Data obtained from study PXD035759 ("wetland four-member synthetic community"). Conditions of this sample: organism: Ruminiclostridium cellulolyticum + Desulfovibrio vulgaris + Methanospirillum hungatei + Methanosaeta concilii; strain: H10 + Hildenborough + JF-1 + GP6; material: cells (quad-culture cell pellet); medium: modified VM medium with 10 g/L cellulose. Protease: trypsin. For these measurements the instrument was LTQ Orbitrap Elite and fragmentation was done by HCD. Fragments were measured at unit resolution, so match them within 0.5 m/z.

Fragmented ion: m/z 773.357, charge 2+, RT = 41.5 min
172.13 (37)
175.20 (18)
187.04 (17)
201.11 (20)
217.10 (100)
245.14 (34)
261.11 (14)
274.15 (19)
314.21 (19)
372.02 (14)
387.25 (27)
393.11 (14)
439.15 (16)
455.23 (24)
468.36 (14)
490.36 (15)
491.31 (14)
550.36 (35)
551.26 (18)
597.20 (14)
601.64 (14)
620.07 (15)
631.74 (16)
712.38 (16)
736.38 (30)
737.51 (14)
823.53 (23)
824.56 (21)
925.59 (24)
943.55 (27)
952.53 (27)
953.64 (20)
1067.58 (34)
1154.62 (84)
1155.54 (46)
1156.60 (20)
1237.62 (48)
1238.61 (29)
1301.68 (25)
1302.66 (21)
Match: MIM(ox)SDESWYIVR
Conf.: moderate
Lower-ranked matches: M(ox)IMSDESWYIVR (very low)
From protein: Transcription termination/antitermination protein NusG (nusG, B8I5B4) | Location: 71-82
Matched peaks, taking the likeliest candidate: y1 (175.20) | a2 (217.10) | b2 (245.14) | y2 (274.15) | y3 (387.25) | y4 (550.36) | y5 (736.38) | y5 isotope (737.51) | y6 (823.53) | y7 (952.53) | y7 isotope (953.64) | y8 (1067.58) | y9 (1154.62) | y9 isotope (1155.54) | y10 (1301.68) | y10 isotope (1302.66)